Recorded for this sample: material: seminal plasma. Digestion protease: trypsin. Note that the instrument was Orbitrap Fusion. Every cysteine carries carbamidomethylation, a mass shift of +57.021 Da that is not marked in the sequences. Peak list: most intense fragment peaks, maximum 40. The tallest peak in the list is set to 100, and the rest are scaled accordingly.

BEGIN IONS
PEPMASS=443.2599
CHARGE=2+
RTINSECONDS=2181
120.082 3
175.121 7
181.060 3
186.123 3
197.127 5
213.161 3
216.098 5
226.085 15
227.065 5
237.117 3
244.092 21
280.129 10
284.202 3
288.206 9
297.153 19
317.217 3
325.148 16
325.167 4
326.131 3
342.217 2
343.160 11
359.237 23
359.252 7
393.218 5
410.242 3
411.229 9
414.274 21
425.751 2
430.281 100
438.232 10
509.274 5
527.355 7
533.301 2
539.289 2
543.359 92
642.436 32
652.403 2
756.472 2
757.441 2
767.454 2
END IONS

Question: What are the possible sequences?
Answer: DQVLLAAR (0.90)

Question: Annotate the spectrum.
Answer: y1 = 175.121; internal VL = 213.161; a2 = 216.098; b2-H2O = 226.085; b2-NH3 = 227.065; b2 = 244.092; b3-H2O = 325.148; b3-NH3 = 326.131; b3 = 343.160; y4 = 430.281; b4-H2O = 438.232; y5 = 543.359; y6 = 642.436

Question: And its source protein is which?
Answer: Zinc finger and BTB domain-containing protein 48 (ZBTB48, H2PXX2, Pan troglodytes), residues 93 to 100; number of other genes with the same peptide: 1.

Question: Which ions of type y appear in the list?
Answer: y1, y4, y5 and y6.